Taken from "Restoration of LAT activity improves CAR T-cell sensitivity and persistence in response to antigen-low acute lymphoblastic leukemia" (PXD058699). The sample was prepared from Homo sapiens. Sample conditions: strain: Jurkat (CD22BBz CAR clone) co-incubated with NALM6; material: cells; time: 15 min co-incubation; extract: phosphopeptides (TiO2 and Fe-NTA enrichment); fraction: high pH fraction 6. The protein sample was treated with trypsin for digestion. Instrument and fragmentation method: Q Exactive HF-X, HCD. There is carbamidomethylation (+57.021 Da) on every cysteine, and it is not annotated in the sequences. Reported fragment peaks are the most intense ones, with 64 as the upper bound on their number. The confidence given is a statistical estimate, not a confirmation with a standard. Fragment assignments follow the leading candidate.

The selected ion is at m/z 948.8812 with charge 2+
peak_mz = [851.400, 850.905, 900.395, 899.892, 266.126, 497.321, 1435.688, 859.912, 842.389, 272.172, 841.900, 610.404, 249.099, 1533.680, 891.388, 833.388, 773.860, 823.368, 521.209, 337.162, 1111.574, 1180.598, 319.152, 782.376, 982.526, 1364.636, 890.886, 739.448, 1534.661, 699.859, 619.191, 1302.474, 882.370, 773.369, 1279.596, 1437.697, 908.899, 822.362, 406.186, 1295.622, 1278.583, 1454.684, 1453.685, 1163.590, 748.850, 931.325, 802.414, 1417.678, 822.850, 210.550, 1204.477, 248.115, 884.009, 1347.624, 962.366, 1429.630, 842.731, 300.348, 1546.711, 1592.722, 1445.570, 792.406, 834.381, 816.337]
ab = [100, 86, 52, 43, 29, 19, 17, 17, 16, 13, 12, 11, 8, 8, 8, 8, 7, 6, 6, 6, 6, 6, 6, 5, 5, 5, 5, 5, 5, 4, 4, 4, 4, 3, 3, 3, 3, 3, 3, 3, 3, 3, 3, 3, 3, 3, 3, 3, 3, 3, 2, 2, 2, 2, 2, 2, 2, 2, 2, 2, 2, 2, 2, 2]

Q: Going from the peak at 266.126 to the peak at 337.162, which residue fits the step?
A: A residue mass of 71.037, that of alanine (A), matches the observed gap of 71.036.

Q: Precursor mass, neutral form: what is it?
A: 1895.748 Da. Working: subtract the proton mass 1.00728 from the m/z, then multiply by 2.

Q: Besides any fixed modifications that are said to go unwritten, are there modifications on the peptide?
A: Affirmative: phosphorylation on S4 and phosphorylation on S6.

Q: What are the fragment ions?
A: 272.172 y2 +PR; 497.321 y4 +PK; 610.404 y5 +L; 739.448 y6 +E; 982.526 y8 +NE; 1111.574 y9 +E; 1278.583 y10 +S[Phospho]; 816.337 y13(2+) +AS[Phospho]D; 266.126 b2 +HQ; 337.162 b3 +A; 619.191 b5 +S[Phospho]D; 1180.598 y10-H3PO4; 1295.622 y11-H3PO4; 1533.680 y13-H3PO4; 248.115 b2-H2O; 249.099 b2-NH3; 319.152 b3-H2O; 406.186 b4-H3PO4; 521.209 b5-H3PO4; 1302.474 b11-H3PO4; 899.892 parent-H3PO4(2+); 900.395 parent-H3PO4(2+) M+1; 1279.596 y10 M+1

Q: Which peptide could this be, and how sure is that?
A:
- HQAS[Phospho]DS[Phospho]ENEELPKPR	very strong

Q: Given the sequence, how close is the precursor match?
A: Since the calculated m/z is 948.8799, the error works out to +1.4 ppm.

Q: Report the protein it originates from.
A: Protein IWS1 homolog (IWS1, Q96ST2), residues 232 to 246.